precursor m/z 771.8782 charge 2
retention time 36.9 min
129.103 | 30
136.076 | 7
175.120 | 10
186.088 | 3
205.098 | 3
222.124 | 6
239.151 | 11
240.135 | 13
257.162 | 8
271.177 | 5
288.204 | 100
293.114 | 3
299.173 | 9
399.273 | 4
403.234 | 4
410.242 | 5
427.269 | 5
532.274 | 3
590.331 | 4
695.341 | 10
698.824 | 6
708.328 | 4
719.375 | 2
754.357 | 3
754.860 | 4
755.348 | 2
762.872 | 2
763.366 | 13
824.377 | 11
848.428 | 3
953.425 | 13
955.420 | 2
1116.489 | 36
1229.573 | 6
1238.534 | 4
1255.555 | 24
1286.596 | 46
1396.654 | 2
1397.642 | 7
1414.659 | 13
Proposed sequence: KQGIYEEYEDIR
Confidence in the match: very strong, 99%
Runners-up: none in contention
Modified residues: none
Monoisotopic mass: 1541.7362 Da
Precursor error: +3.7 ppm
Intensity explained: 85%
From protein: Tyrosine-protein phosphatase non-receptor type 9 (PTPN9, P43378)
Location: 300-311
Organism: Homo sapiens
Residues the ladder does not order: none
What each peak is:
175.12 → y1
288.20 → y2
403.23 → y3
532.27 → y4
695.34 → y5
824.38 → y6
953.43 → y7
1116.49 → y8
1229.57 → y9
1286.60 → y10
1414.66 → y11
257.16 → b2
427.27 → b4
590.33 → b5
719.38 → b6
1255.56 → b10
271.18 → y2-17
1396.65 → y11-18
698.82 → y11-18(2+)
239.15 → b2-18
240.14 → b2-17
410.24 → b4-17
1238.53 → b10-17
399.27 → a4
762.87 → precursor-18(2+)
763.37 → precursor-17(2+)
186.09 → int. QG
293.11 → int. YE
299.17 → int. QGI
136.08 → imm(Y)

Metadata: Sample from Homo sapiens. Fragmentation type: HCD.